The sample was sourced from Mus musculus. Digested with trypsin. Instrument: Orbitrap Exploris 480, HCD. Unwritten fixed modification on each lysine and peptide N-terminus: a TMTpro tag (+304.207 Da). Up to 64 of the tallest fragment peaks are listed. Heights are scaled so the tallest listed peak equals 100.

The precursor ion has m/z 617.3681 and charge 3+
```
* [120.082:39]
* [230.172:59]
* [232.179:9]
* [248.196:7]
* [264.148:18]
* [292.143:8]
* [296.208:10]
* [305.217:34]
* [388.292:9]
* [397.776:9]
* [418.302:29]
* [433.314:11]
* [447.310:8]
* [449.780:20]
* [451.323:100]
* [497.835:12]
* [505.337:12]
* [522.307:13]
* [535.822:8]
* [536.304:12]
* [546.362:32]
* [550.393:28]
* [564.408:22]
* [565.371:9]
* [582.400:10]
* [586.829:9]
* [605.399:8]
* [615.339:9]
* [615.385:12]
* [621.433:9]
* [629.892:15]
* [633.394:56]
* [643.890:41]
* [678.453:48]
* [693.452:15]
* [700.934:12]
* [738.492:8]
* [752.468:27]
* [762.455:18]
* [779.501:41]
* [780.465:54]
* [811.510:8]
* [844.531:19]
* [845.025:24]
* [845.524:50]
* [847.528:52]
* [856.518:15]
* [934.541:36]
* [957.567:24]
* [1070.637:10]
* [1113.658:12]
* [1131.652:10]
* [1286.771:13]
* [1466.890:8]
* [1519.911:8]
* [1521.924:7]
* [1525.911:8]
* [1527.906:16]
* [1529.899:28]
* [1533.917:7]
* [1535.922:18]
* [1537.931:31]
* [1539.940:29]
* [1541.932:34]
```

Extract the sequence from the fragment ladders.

Given a precursor m/z of 617.3681 and a charge of 3+, the neutral mass equals 1849.082 Da.

y ions, from the C-terminus, starting at water plus a proton (19.018):
y1 451.323: +432.305 = K(+304.21)
y2 550.393: +99.070 = V
y3 621.433: +71.040 = A
y4 678.453: +57.020 = G
y5 779.501: +101.048 = T
y 1070.637: +291.136 = perhaps Q + Y (order unknown)
The whole peptide (MH+) lies 779.45 above the last y ion, matching a stretch of undetermined residues

b series, read from the N-terminus, starting from a proton (1.007):
b1 418.302: +417.295 = L/I with the terminal +304.21
b2 546.362: +128.060 = Q
b3 633.394: +87.032 = S
b4 780.465: +147.071 = F
b6 934.541: +154.076 = perhaps G + P (order unknown)

Joining the ladders at b 934.541 and y 779.501: 137.06 = H

Partial sequence: LQSF<154.076>HTGAVK. L = Leu or Ile.

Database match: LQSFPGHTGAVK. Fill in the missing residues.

The gap of 154.076 is PG, calculated 154.074.
The whole peptide comes to 1849.071 Da, against 1849.082 measured.

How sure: almost certain
Marked peaks: 120.08 [imm. F] | 292.14 [int. PGH] | 305.22 [tag ion] | 418.30 [b_1] | 433.31 [y_1-18] | 449.78 [y_6-18^2] | 451.32 [y_1] | 535.82 [y_8^2] | 536.30 [b_7^2] | 546.36 [b_2] | 550.39 [y_2] | 586.83 [b_8^2] | 605.40 [a_3] | 615.34 [b_9^2] | 615.39 [b_3-18] | 621.43 [y_3] | 633.39 [b_3] | 678.45 [y_4] | 752.47 [a_4] | 762.46 [b_4-18] | 779.50 [y_5] | 780.47 [b_4] | 934.54 [b_6] | 1070.64 [y_8]